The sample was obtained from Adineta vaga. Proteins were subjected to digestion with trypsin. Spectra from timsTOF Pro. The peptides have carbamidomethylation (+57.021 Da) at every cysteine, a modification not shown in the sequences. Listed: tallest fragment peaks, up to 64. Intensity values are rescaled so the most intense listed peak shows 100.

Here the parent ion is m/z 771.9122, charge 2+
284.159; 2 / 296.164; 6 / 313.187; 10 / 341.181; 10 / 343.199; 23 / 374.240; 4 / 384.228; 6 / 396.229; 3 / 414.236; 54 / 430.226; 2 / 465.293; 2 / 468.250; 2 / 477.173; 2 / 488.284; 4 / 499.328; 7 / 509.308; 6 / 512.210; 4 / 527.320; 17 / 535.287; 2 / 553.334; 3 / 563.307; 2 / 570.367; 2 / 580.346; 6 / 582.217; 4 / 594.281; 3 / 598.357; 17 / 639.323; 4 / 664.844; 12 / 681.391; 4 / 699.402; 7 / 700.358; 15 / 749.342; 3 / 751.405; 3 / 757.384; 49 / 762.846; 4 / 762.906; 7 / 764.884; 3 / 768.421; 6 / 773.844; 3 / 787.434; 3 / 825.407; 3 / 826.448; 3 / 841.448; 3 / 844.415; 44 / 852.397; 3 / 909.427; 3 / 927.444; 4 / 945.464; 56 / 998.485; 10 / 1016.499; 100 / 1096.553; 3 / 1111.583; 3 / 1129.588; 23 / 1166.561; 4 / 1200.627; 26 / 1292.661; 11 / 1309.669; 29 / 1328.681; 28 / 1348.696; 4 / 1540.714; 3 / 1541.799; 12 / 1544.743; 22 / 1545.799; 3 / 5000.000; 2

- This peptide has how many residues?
  The peptide is 15 residues long.

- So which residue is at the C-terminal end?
  K (lysine).

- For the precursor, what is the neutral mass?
  Using (m/z − 1.00728) × 2, the mass is 1541.810 Da.

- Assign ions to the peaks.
  313.187 [internal IQA]; 343.199 [b3]; 374.240 [y3]; 396.229 [b4-H2O]; 414.236 [b4]; 488.284 [y4]; 499.328 [a5]; 509.308 [b5-H2O]; 527.320 [b5]; 580.346 [b6-H2O]; 598.357 [b6]; 664.844 [y13++]; 681.391 [b7-H2O]; 699.402 [b7]; 700.358 [y6]; 757.384 [y7]; 762.906 [prec-H2O++]; 768.421 [b8-H2O]; 844.415 [y8]; 927.444 [y9-H2O]; 945.464 [y9]; 998.485 [y10-H2O]; 1016.499 [y10]; 1111.583 [y11-H2O]; 1129.588 [y11]; 1200.627 [y12]; 1328.681 [y13]

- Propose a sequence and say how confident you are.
  TIQAIATSGPDNQVK (very high)

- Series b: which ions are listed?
  b3, b4, b5, b6 and b7.